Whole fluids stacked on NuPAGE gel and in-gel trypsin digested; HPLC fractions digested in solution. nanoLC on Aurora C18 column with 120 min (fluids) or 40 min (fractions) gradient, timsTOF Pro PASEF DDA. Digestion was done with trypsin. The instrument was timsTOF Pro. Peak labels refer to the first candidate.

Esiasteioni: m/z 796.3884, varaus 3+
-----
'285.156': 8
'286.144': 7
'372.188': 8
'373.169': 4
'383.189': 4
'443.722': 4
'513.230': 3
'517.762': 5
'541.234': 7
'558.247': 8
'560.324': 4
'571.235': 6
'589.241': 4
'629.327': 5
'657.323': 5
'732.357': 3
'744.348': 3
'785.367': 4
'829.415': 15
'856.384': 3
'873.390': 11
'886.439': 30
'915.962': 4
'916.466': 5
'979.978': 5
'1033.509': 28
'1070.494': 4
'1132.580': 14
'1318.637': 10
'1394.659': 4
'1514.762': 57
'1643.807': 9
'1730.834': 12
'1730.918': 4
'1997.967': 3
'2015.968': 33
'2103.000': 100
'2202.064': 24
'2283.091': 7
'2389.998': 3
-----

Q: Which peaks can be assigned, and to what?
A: 560.324 = y4; 732.357 = y6; 829.415 = y7; 886.439 = y8; 443.722 = y8²⁺; 1033.509 = y9; 1132.580 = y10; 1318.637 = y12; 1514.762 = y14; 1643.807 = y15; 1730.834 = y16; 979.978 = y18²⁺; 2015.968 = y19; 2103.000 = y20; 2202.064 = y21; 285.156 = b3; 372.188 = b4; 558.247 = b6; 657.323 = b7; 744.348 = b8; 873.390 = b9; 1997.967 = y19-H2O; 541.234 = b6-NH3; 629.327 = a7; 373.169 = int(VSGE); 383.189 = int(EPVG)

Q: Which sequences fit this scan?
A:
- NAVSGEVSEPVGEVFGPGDLYHK [almost certain]

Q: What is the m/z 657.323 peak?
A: m/z 657.323 is due to b7, that is, the first 7 residues (NAVSGEV), charge 1+.